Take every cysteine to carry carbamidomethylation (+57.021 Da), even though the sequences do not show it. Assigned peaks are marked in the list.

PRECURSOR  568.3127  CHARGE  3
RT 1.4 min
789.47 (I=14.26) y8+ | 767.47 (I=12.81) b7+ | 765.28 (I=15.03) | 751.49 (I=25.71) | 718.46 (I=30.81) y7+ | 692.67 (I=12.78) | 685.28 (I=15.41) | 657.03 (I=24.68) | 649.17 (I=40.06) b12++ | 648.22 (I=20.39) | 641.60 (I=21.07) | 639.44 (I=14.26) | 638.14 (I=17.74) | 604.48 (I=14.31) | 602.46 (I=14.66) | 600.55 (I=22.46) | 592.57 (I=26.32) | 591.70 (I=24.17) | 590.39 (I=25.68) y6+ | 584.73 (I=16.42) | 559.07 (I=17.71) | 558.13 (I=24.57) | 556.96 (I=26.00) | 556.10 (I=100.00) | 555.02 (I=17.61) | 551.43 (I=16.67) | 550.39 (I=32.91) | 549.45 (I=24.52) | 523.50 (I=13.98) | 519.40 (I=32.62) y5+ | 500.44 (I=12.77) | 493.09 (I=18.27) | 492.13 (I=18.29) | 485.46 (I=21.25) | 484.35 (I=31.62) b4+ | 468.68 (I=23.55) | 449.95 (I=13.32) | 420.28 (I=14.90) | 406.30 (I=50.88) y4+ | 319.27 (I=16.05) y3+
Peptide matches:
  IQELPSVFAQALSTAK (0.99)
Mods: none
Monoisotopic mass: 1701.9301 Da
Precursor error: -8.1 ppm
Share of listed intensity explained: 27%
Cleavages seen: 8 of 15
Order taken from the database: I1-L4, P5-V7, T14-K16

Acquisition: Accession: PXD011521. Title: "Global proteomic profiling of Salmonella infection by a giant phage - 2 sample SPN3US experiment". Cleaved with trypsin. The mass spectrometer was LTQ Orbitrap Velos. Fragment m/z values are accurate only to about 0.5.